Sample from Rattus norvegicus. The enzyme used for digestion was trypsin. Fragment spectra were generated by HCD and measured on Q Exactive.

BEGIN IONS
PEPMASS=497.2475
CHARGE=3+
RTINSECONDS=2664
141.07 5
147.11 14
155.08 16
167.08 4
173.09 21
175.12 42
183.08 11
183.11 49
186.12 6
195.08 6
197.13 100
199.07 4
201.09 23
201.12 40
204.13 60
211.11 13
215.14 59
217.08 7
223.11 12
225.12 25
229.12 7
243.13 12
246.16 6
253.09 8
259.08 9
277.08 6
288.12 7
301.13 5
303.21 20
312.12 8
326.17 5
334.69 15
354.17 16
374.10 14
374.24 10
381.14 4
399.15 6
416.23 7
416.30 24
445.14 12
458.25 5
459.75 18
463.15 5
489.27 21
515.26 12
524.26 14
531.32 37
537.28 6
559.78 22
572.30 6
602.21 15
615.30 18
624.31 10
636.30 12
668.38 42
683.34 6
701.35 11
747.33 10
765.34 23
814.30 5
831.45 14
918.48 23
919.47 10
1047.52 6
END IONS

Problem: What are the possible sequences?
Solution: ELEAESYHDIKR
ID confidence: high, 99%

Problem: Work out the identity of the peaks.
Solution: y1 (175.12); y3 (416.30); y4 (531.32); y5 (668.38); y5²⁺ (334.69); y6 (831.45); y6²⁺ (416.23); y7 (918.48); y7²⁺ (459.75); y8 (1047.52); y8²⁺ (524.26); y9²⁺ (559.78); y10²⁺ (624.31); b2 (243.13); y8-H2O²⁺ (515.26); y10-H2O²⁺ (615.30); b2-H2O (225.12); b3-H2O (354.17); a2 (215.14); internal AES (288.12)
Likely co-fragmented peptide: EVEM[Oxidation]DAVGK (2+, m/z 497.23): y1 (147.11); y2 (204.13); b2 (229.12); y4 (374.24); y5 (489.27); y6 (636.30); y7 (765.34)